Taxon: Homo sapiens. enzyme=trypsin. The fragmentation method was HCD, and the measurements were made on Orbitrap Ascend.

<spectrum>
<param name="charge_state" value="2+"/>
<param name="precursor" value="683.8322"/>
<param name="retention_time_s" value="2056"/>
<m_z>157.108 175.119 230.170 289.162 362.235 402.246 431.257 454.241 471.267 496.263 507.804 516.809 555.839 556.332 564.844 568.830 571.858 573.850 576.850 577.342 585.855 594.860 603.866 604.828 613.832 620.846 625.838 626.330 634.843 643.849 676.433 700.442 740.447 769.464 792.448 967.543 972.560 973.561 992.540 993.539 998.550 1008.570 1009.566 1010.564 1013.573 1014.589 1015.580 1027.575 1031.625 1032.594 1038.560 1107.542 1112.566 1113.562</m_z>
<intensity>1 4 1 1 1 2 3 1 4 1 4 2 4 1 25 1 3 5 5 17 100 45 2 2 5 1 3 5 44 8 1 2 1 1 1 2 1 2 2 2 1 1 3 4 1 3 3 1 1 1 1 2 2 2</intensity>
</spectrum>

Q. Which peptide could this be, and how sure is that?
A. (+304.21)-GS(+79.97)LRS(+79.97)LNR, probability 99%

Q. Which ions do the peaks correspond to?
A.
175.119: y1
289.162: y2
402.246: y3
362.235: b1
157.108: y1-H2O
471.267: y4-H3PO4
740.447: y6-H3PO4
431.257: b2-H3PO4
700.442: b4-H3PO4
634.843: p-H3PO4^2

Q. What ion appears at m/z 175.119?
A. Identity of m/z 175.119: y1 - the last residue (R), charge 1+.

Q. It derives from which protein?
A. Neural cell adhesion molecule L1-like protein (CHL1, O00533), residues 1146 to 1153.

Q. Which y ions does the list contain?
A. y1, y2 and y3.

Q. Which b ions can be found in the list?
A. b1.